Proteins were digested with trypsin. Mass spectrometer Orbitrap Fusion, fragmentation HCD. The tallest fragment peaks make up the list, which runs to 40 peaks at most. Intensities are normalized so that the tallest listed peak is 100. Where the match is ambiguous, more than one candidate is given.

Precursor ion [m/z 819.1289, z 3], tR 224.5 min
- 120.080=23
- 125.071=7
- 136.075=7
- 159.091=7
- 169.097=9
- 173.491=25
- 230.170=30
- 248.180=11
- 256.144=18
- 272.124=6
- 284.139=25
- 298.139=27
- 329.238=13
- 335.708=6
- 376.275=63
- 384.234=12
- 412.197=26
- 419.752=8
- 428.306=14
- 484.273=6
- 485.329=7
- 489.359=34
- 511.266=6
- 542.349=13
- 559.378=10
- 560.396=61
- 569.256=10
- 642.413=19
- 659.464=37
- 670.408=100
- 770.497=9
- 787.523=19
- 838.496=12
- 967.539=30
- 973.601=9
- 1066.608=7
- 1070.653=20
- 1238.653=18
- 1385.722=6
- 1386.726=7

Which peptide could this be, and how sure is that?
[TMT6plex]-VVGGQPAEVGDFPWQVAIK[TMT6plex]
Estimated confidence: very strong

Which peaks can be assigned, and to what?
  120.080 immonium F
  159.091 immonium W
  169.097 int PA
  230.170 cleaved tag
  256.144 int PW-CO
  272.124 int VGD
  284.139 int PW
  298.139 int PAE
  329.238 b_1
  376.275 y_1
  412.197 int PWQ
  428.306 b_2
  485.329 b_3
  489.359 y_2
  511.266 int PWQV
  542.349 b_4
  560.396 y_3
  569.256 int PAEVGD
  642.413 a_5
  659.464 y_4
  670.408 b_5
  770.497 y_5-NH3
  787.523 y_5
  838.496 b_7
  967.539 b_8
  973.601 y_6
  1066.608 b_9
  1070.653 y_7
  1238.653 b_11
  1385.722 b_12
  1386.726 b_12 13C

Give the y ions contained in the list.
y1, y2, y3, y4, y5, y6 and y7.

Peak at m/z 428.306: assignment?
m/z 428.306 is b_2: the first 2 residues (VV), charge 1+.

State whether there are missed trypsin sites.
No.

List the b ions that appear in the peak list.
b1, b2, b3, b4, b5, b7, b8, b9, b11 and b12.